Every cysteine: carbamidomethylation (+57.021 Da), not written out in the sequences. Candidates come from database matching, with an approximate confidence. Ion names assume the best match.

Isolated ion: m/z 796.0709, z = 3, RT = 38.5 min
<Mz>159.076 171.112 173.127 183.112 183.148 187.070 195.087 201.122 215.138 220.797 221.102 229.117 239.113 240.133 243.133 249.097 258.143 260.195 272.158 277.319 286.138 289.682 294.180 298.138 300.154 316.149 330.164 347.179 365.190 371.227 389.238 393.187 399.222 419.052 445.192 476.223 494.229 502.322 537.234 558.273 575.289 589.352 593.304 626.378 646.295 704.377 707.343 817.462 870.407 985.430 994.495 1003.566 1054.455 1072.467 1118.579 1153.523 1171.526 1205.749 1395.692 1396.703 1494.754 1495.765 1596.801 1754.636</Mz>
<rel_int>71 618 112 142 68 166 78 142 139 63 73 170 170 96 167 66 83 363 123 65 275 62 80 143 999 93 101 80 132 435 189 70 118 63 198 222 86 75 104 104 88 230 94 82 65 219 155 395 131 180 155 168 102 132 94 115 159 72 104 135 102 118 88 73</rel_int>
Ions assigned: {"y2": 260.195, "y3": 389.238, "y4": 502.322, "y5": 589.352, "y6": 704.377, "y7": 817.462, "y9": 1003.566, "y10": 1118.579, "y12": 1395.692, "y13": 1494.754, "y18²⁺": 994.495, "b2": 171.112, "b3": 300.154, "b4": 399.222, "y3-H2O": 371.227, "a3": 272.158, "internal GT": 159.076, "internal TV-CO": 173.127, "internal TV-H2O": 183.112, "internal GE": 187.070, "internal TV": 201.122, "internal IE-CO": 215.138, "internal TH-H2O": 221.102, "internal EV": 229.117, "internal TH": 239.113, "internal IE": 243.133, "internal GEV": 286.138, "internal IDS-H2O": 298.138, "internal IDS": 316.149, "internal SIE": 330.164, "internal PGTH": 393.187, "internal DSIE": 445.192, "internal PGTHT": 494.229, "internal PGTHTV": 593.304, "y12 iso1": 1396.703, "y13 iso1": 1495.765}
Rank 1: IGEVPGTHTVNYDSVIDSIEIK
Match confidence: confident
Other candidates: none
Molecular formula: C105H168N26O37
Precursor mass error: -6.5 ppm
Protein match: 4-hydroxy-tetrahydrodipicolinate reductase (dapB, A5FNI0)
Protein's organism: Flavobacterium johnsoniae
Observed mass: 2385.191 Da
Stretches of unproven order: I1-G2, P5-T9, N11-Y12, S14-V15, I21-K22

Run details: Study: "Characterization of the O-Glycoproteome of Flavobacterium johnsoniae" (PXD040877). The sample material stems from Flavobacterium johnsoniae UW101. The sample: strain: UW101; material: soluble fraction; extract: SDS-PAGE gel bands, trypsin digest. Proteins were subjected to digestion with trypsin. Instrument | Orbitrap Fusion Lumos.